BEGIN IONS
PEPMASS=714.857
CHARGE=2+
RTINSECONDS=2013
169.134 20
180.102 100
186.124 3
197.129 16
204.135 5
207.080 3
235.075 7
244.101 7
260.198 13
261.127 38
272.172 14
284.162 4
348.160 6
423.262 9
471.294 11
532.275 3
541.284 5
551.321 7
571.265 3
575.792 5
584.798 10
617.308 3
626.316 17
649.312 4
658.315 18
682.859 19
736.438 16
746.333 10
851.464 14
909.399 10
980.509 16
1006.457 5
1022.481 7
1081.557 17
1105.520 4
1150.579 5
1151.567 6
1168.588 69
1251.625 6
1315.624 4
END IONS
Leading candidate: IM[Oxidation]STEDK[Carbamidomethyl]QYLK
How sure: 90%
Modified residues: oxidation on M2 and carbamidomethylation on K7
Monoisotopic mass: 1427.6966 Da
Bonds covered: 9 of 10
Peaks accounted for: y_2 260.198, y_3 423.262, y_4 551.321, y_5 736.438, y_6 851.464, y_7 980.509, y_8 1081.557, y_8^2 541.284, y_9 1168.588, y_9^2 584.798, y_10 1315.624, y_10^2 658.315, b_2 261.127, b_3 348.160, b_8 1006.457, y_8-H2O^2 532.275, y_9-H2O 1150.579, y_9-NH3 1151.567, y_9-H2O^2 575.792, y_10-CH4SO 1251.625, y_10-CH4SO^2 626.316, y_10-H2O^2 649.312, b_2-CH4SO 197.129, b_3-CH4SO 284.162, b_9-CH4SO 1105.520, precursor-CH4SO^2 682.859, internal M[Oxidation]S-CO 207.080, internal M[Oxidation]S 235.075

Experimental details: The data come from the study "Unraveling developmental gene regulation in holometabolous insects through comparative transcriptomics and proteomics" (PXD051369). The sample was obtained from Bombyx mori. The sample: material: whole animal; time: pupa, day 3 post-pupation; stage: pupa. Protease for the digest: trypsin. Acquired on Orbitrap Exploris 480 with HCD.